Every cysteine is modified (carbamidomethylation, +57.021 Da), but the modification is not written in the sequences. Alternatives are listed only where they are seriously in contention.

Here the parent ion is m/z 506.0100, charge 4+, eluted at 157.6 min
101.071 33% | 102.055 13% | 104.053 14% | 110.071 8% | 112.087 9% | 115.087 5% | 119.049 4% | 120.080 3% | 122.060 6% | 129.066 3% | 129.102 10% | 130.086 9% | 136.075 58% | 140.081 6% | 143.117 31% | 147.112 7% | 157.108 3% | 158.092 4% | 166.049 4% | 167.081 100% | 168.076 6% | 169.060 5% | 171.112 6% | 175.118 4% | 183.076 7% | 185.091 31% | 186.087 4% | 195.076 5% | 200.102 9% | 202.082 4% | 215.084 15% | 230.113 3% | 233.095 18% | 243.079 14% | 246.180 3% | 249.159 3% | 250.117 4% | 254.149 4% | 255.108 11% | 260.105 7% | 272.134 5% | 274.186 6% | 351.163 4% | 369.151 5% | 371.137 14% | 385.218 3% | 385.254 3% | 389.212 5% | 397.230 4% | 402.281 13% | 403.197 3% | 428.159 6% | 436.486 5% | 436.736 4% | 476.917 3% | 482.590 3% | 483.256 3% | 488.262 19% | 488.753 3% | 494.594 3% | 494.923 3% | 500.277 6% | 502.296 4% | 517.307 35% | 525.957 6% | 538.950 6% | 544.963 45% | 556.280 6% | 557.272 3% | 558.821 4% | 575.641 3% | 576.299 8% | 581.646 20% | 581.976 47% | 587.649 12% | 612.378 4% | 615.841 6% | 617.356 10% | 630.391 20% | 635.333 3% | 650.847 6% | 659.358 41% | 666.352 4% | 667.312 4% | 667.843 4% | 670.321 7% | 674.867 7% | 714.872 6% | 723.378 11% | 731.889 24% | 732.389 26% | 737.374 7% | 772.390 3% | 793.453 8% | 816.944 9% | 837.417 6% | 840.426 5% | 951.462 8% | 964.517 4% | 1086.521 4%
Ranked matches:
- EMQGLNDRLGNYIDRVK	99%
Modifications: none
Molecular formula: C85H141N27O28S
Monoisotopic mass: 2020.0160 Da
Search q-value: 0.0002
Source protein: BMA-IFB-1, isoform b (bma-ifb-1, A0A0J9XVJ6)
Position in protein: 86-102
Protein's organism: Brugia malayi
Order taken from the database: E1-M2, R8-L9, G10-N11
Ions assigned: 101.071 imm. Q | 102.055 a1 | 104.053 imm. M | 112.087 imm. R-NH3 | 129.102 y1-H2O | 130.086 y1-NH3 | 136.075 imm. Y | 147.112 y1 | 233.095 a2 | 243.079 b2-H2O | 246.180 y2 | 371.137 b3-H2O | 385.218 internal-DRL | 385.254 y3-NH3 | 397.230 y6(2+) | 402.281 y3 | 428.159 b4-H2O | 488.262 y12(3+) | 500.277 y4-NH3 | 517.307 y4 | 525.957 y13(3+) | 544.963 y14(3+) | 587.649 y15(3+) | 612.378 y5-H2O | 617.356 y10(2+) | 630.391 y5 | 666.352 y11-NH3(2+) | 674.867 y11(2+) | 723.378 y12-NH3(2+) | 731.889 y12(2+) | 732.389 y12(2+) 13C | 793.453 y6 | 816.944 y14(2+) | 964.517 y8

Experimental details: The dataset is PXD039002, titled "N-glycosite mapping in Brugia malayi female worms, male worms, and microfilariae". Sample source (organism): Brugia malayi. The digesting enzyme was trypsin. For these measurements the instrument was Q Exactive.